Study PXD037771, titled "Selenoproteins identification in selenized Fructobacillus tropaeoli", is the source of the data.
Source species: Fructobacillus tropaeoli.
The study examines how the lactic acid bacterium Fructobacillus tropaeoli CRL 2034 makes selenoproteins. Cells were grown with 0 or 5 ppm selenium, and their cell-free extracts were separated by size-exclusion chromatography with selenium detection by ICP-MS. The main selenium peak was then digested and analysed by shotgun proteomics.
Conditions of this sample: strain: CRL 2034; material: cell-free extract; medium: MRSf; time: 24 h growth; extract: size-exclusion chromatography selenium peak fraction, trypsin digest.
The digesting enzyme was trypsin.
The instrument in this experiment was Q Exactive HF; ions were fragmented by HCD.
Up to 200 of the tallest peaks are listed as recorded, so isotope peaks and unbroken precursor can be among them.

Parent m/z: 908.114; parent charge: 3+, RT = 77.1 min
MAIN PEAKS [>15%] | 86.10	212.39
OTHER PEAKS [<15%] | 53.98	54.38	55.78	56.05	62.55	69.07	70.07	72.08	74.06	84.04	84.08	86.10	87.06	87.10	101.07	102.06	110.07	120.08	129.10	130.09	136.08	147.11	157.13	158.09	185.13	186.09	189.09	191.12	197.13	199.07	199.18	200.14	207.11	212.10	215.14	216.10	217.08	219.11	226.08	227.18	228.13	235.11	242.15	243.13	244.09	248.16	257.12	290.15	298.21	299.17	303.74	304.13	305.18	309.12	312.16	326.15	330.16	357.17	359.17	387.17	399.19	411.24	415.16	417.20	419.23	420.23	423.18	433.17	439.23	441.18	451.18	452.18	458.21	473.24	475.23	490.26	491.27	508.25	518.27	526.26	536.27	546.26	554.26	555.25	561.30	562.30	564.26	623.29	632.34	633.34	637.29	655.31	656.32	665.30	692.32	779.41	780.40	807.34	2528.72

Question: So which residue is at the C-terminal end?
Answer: Lysine (K)

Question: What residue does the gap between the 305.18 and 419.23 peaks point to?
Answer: Observed difference: 114.05. Matching residue: asparagine (N). Residue mass: 114.04.

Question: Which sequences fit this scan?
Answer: FSSEIQDPNNISEIIANAFAAANGTK
How sure: almost certain

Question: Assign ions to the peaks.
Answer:
m/z 147.11: y1 +K
m/z 74.06: y1²⁺
m/z 248.16: y2 +T
m/z 305.18: y3 +G
m/z 419.23: y4 +N
m/z 490.26: y5 +A
m/z 561.30: y6 +A
m/z 632.34: y7 +A
m/z 779.41: y8 +F
m/z 518.27: y11²⁺ +ANA
m/z 235.11: b2 +FS
m/z 451.18: b4 +SE
m/z 564.26: b5 +I
m/z 692.32: b6 +Q
m/z 807.34: b7 +D
m/z 129.10: y1-H2O
m/z 130.09: y1-NH3
m/z 473.24: y5-NH3
m/z 304.13: b3-H2O
m/z 433.17: b4-H2O
m/z 546.26: b5-H2O
m/z 207.11: a2
m/z 536.27: a5
m/z 157.13: internal IA-CO
m/z 158.09: internal AN-CO
m/z 185.13: internal IA
m/z 186.09: internal AN
m/z 189.09: internal SE-CO
m/z 191.12: internal AF-CO
m/z 199.07: internal SE-H2O
m/z 199.18: internal II-CO
m/z 200.14: internal NI-CO
m/z 212.10: internal PN
m/z 215.14: internal EI-CO
m/z 216.10: internal QD-CO
m/z 217.08: internal SE
m/z 219.11: internal AF
m/z 227.18: internal II
m/z 228.13: internal NI
m/z 242.15: internal IQ
m/z 243.13: internal EI
m/z 244.09: internal QD
m/z 257.12: internal ANA
m/z 290.15: internal AFA
m/z 298.21: internal IIA
m/z 299.17: internal IAN
m/z 312.16: internal SEI-H2O
m/z 326.15: internal PNN
m/z 330.16: internal SEI
m/z 357.17: internal IQD
m/z 417.20: internal SSEI
m/z 439.23: internal PNNI
m/z 441.18: internal DPNN
m/z 526.26: internal PNNIS
m/z 70.07: imm(P)
m/z 84.04: imm(E-H2O)
m/z 84.08: imm(K-NH3)
m/z 86.10: imm(L/I)
m/z 87.06: imm(N)
m/z 101.07: imm(Q)
m/z 102.06: imm(E)
m/z 120.08: imm(F)
m/z 87.10: imm(L/I) 13C
m/z 420.23: y4 13C
m/z 452.18: b4 13C
m/z 491.27: y5 13C
m/z 780.40: y8 13C

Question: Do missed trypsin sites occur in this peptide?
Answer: No, none.

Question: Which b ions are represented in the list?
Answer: b2, b4, b5, b6 and b7.